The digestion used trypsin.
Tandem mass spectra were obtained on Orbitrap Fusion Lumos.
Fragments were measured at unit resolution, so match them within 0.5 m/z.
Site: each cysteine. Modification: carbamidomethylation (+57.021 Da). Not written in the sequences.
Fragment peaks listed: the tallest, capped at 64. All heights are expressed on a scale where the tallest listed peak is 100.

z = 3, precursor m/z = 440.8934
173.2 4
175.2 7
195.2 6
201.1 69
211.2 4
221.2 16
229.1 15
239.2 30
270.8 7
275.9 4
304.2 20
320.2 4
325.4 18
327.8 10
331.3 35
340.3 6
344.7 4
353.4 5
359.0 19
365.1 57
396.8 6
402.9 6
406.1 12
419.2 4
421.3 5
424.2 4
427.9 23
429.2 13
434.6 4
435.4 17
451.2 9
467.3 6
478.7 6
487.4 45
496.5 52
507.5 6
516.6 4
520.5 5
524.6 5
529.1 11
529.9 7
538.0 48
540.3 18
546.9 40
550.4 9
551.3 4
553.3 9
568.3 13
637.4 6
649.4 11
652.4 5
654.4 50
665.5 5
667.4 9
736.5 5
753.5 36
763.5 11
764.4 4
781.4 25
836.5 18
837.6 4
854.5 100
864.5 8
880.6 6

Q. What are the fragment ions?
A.
y1	175.2
y2	304.2
y3^2	221.2
y4	540.3
y4^2	270.8
y5	654.4
y5^2	327.8
y6	753.5
y7	854.5
y7^2	427.9
y8^2	496.5
y8^3	331.3
y9^2	546.9
y9^3	365.1
b2	229.1
b4	467.3
b5	568.3
b6	667.4
b7	781.4
b8	880.6
y3-NH3	424.2
y7-H2O	836.5
y8-H2O^2	487.4
y9-H2O^2	538.0
b2-H2O	211.2
b6-H2O	649.4
a2	201.1
b6-H2O^2 or y8-H2O^3	325.4
y7-H2O 13C	837.6

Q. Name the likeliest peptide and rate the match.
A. DITHTVNVHER
Conf.: 0.99

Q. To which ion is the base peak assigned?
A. At m/z 854.5 the ion is y7, which denotes the last 7 residues (TVNVHER), charge 1+.

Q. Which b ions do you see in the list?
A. b2, b4, b5, b6, b7 and b8.

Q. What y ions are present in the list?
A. y1, y2, y3, y4, y5, y6, y7, y8 and y9.